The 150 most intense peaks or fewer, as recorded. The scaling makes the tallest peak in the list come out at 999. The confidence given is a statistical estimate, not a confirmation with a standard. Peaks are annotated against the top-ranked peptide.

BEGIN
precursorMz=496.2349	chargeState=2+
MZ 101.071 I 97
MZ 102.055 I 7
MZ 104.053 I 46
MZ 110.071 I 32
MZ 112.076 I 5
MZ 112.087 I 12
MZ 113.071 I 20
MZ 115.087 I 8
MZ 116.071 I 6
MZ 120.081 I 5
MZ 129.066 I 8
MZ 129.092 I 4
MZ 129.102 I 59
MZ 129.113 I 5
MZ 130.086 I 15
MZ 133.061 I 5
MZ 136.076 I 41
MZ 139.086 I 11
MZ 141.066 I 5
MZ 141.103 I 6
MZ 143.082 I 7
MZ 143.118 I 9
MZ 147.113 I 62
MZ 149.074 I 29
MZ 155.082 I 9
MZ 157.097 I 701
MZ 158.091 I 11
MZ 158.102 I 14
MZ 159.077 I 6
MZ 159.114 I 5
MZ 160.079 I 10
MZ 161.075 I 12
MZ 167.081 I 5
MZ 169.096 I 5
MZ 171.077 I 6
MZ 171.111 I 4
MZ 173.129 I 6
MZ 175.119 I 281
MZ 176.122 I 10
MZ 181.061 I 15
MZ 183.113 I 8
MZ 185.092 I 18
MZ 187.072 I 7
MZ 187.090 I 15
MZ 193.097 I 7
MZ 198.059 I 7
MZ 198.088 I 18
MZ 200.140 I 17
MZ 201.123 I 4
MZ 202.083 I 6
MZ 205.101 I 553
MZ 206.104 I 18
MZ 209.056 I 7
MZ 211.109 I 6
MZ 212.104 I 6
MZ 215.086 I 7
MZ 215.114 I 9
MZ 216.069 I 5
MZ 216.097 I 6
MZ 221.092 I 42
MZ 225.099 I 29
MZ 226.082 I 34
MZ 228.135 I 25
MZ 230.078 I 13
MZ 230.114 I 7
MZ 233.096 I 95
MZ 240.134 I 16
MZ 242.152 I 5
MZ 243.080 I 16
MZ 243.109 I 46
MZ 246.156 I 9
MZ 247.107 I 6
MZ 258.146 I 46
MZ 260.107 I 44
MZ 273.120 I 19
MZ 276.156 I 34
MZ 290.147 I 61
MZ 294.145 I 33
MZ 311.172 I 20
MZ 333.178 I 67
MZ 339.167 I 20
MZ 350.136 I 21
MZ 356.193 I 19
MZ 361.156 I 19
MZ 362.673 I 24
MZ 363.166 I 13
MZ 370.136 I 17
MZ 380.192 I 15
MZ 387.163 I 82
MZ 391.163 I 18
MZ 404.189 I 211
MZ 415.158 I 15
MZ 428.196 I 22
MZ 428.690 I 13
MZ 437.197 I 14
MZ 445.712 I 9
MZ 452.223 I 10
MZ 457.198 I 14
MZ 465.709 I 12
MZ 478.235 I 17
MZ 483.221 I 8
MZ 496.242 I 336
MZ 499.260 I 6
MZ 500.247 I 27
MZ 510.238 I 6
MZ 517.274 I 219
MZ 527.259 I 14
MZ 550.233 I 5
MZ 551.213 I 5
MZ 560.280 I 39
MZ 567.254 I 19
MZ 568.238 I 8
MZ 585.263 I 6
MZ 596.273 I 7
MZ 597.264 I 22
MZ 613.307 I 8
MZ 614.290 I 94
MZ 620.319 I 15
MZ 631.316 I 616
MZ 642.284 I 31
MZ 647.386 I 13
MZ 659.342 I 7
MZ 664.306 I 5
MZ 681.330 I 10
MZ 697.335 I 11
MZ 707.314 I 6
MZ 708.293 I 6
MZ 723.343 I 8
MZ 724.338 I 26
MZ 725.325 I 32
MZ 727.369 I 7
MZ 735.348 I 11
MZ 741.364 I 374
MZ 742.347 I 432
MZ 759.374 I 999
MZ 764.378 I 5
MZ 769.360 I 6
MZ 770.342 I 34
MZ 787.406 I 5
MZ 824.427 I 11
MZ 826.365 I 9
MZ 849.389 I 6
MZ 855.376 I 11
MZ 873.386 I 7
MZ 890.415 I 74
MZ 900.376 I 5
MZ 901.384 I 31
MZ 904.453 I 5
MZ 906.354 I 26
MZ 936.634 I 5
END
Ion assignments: 175.119 [y1], 290.147 [y2], 404.189 [y3], 517.274 [y4], 631.316 [y5], 759.374 [y6], 380.192 [y6^2], 890.415 [y7], 445.712 [y7^2], 233.096 [b2], 361.156 [b3], 158.091 [y1-NH3], 273.120 [y2-NH3], 387.163 [y3-NH3], 499.260 [y4-H2O], 500.247 [y4-NH3], 613.307 [y5-H2O], 614.290 [y5-NH3], 741.364 [y6-H2O], 742.347 [y6-NH3], 873.386 [y7-NH3], 437.197 [y7-NH3^2], 215.086 [b2-H2O], 205.101 [a2], 200.140 [int(NL-CO)], 202.083 [int(ND-CO)], 215.114 [int(QN-CO)], 228.135 [int(NL)], 230.078 [int(ND)], 243.109 [int(QN)], 260.107 [int(MQ)], 356.193 [int(QNL)], 101.071 [Q immonium], 104.053 [M immonium], 112.087 [R-NH3 immonium], 129.113 [R immonium], 176.122 [y1 M+1], 206.104 [a2 M+1]
Call: TMQNLNDR - confident
PTMs: none | Elemental formula: C38H66N14O15S | Calculated mass: 990.4553 Da | Intensity explained: 63% | Bonds covered: 7 of 7 | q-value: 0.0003 | Measured neutral mass: 990.455 Da | Residues whose order the peaks leave open: none

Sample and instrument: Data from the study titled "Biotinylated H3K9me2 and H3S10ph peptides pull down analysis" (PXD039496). Organism: Mus musculus. Experimental condition: strain: EGFP-SSC cell line; material: spermatogonial stem cell lysate; time: 48 h differentiation co-culture; extract: biotin-streptavidin peptide pull-down, on-bead digest. Protein cleavage by trypsin. Recorded on Orbitrap Fusion Lumos. Note that fragments of known charge are reported as if singly charged.